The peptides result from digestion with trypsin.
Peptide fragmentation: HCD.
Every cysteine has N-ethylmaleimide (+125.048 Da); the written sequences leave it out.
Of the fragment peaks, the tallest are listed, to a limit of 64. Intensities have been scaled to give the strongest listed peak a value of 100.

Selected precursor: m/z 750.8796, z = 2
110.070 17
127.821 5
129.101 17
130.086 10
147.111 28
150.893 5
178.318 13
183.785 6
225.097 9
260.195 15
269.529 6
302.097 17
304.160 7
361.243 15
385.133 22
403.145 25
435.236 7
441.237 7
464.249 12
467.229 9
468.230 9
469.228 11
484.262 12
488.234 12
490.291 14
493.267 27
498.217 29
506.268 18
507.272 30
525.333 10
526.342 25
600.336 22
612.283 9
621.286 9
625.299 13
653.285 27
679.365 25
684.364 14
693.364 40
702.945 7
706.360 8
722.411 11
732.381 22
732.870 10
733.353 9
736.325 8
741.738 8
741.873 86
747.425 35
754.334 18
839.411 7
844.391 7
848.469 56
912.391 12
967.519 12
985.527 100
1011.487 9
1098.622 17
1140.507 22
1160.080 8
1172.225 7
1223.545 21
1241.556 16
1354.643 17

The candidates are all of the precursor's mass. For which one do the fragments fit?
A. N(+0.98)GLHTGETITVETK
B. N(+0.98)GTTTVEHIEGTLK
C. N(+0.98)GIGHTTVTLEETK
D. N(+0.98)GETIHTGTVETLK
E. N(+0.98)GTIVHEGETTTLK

D. Number of matched b and y ions: 3 for A, 8 for B, 3 for C, 21 for D and 8 for E.

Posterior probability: 99%
Annotated peaks:
985.527 → y9
741.873 → prec-H2O^2
848.469 → y8
693.364 → y13^2
747.425 → y7
498.217 → b5-H2O
147.111 → y1
493.267 → y9^2
653.285 → b6
403.145 → b4
600.336 → y11^2
385.133 → b4-H2O
1140.507 → b11
1223.545 → b12-H2O
754.334 → b7
302.097 → b3
110.070 → imm(H)
1098.622 → y10
1354.643 → b13
129.101 → y1-H2O
1241.556 → b12
361.243 → y3
260.195 → y2
684.364 → y13-H2O^2
490.291 → y4
967.519 → y9-H2O
912.391 → b9
484.262 → y9-H2O^2
130.086 → y1-NH3
621.286 → b12^2
612.283 → b12-H2O^2
1011.487 → b10
736.325 → b7-H2O